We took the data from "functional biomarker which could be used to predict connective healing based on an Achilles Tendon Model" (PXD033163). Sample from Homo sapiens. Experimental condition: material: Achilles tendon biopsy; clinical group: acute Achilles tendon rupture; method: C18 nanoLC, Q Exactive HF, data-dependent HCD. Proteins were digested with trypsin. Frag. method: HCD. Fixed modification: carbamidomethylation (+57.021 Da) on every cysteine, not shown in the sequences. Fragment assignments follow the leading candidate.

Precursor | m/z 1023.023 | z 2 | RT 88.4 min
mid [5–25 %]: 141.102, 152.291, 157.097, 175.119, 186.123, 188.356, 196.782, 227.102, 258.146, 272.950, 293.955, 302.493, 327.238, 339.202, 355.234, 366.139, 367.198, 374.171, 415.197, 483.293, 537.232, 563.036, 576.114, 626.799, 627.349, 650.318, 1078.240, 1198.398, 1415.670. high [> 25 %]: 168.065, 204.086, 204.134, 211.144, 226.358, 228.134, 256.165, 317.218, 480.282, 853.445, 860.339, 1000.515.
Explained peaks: no ion series assigned
Shortlist: unidentified
Neutral mass: 2044.031 Da